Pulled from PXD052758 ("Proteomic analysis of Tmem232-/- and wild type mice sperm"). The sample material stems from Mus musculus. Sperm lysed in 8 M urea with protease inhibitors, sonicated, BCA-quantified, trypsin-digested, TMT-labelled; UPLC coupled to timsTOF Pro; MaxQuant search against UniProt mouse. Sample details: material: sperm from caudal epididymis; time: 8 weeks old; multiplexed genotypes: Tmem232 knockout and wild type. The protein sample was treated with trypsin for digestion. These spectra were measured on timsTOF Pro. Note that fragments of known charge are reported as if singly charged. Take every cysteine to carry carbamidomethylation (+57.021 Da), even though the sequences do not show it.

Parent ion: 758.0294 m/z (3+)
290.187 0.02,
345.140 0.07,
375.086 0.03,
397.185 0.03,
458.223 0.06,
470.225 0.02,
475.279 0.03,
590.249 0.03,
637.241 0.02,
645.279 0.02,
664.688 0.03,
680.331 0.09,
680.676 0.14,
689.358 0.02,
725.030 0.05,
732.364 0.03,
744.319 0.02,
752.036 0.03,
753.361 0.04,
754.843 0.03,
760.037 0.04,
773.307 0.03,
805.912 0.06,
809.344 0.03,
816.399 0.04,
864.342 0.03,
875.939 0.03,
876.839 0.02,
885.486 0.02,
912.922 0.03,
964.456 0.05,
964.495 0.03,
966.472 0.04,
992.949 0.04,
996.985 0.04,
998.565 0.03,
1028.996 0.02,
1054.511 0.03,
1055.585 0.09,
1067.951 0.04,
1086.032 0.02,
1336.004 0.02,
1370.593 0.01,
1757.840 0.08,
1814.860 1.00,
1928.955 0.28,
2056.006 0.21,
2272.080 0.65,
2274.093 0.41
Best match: TDQIGM(ox)FCFTGLKPEQVER
Certainty: 99%
Modified residues: oxidation on M6; Formula: C98H154N26O32S2; Calculated mass: 2271.0664 Da; Precursor mass error: -0.0 ppm; Bond coverage: 10 of 18; Protein: Aspartate aminotransferase, mitochondrial (Got2, P05202); Location: 375-393; Neutral mass: 2271.066 Da; Residues the ladder does not order: C8-T10, K13-R19
Assignments:
1814.860,y15
2272.080,precursor
2056.006,y17
1055.585,y9
1757.840,y14
345.140,b3
458.223,b4
805.912,y13++
964.456,y16++
732.364,y12++
752.036,precursor-H2O+++
998.565,y8
809.344,b7
1086.032,y18++
885.486,y7
1370.593,b12-NH3